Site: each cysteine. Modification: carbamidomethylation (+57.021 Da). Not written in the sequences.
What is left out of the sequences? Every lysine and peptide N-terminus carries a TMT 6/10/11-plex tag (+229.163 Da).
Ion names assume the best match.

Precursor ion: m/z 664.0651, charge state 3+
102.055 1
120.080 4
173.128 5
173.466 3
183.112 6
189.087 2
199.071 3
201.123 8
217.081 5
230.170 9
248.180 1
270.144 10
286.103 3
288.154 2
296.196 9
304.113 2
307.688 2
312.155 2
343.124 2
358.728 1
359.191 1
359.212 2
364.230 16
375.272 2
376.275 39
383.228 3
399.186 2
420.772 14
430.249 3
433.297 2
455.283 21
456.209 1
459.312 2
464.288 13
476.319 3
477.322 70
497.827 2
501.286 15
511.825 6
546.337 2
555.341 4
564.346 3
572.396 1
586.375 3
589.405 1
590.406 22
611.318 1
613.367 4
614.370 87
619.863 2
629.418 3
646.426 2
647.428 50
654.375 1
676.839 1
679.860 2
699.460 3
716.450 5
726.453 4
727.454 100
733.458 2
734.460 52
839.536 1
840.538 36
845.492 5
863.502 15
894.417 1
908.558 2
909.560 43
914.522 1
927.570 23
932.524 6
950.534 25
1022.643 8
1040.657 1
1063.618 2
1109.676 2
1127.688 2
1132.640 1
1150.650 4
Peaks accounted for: 376.275 (y1 +K) | 477.322 (y2 +T) | 590.406 (y3 +L) | 647.428 (y4 +G) | 734.460 (y5 +S) | 863.502 (y6 +E) | 950.534 (y7 +S) | 1063.618 (y8 +L) | 1150.650 (y9 +S) | 359.212 (b1 +E) | 430.249 (b2 +A) | 501.286 (b3 +A) | 614.370 (b4 +L) | 727.454 (b5 +I) | 840.538 (b6 +L) | 927.570 (b7 +S) | 1040.657 (b8 +L) | 1127.688 (b9 +S) | 459.312 (y2-H2O) | 572.396 (y3-H2O) | 629.418 (y4-H2O) | 716.450 (y5-H2O) | 358.728 (y5-H2O++) | 845.492 (y6-H2O) | 932.524 (y7-H2O) | 1132.640 (y9-H2O) | 909.560 (b7-H2O) | 1022.643 (b8-H2O) | 1109.676 (b9-H2O) | 586.375 (a4) | 699.460 (a5) | 173.128 (LS-CO internal) | 183.112 (LS-H2O internal) | 189.087 (SE-CO internal) | 199.071 (SE-H2O internal) | 201.123 (LS internal) | 217.081 (SE internal) | 270.144 (SLS-H2O internal) | 286.103 (SES-H2O internal) | 288.154 (SLS internal) | 304.113 (SES internal) | 359.191 (SGLT internal) | 102.055 (imm E) | 230.170 (tag ion)
ID: EAALILSLSESGLTK
Confidence in the match: firm, 99%
Other candidates: -
Mods: only the fixed ones
Molecular formula: C83[13C]8H158N18[15N]2O28
Monoisotopic mass: 1989.1764 Da
Precursor mass error: -1.4 ppm
Intensity explained: 83%
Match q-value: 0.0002
From protein: Mitochondrial import inner membrane translocase subunit TIM14 (CTHT_0025290, G0S5X7)
Position in protein: 52-66
Taxon: Chaetomium thermophilum
Precursor neutral mass: 1989.173 Da
Residues the ladder does not order: none

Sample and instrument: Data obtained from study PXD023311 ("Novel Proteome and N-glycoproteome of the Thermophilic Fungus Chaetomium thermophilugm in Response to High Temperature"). Material from Thermochaetoides thermophila was analysed. Experimental condition: strain: CGMCC 3.17990; material: mycelium; medium: CCM medium; time: 3 days growth; temperature: 30, 50 and 55 °C mixed in one TMT set; fraction: 10. Protease used: trypsin. Instrument: Q Exactive Plus (fragmentation by HCD).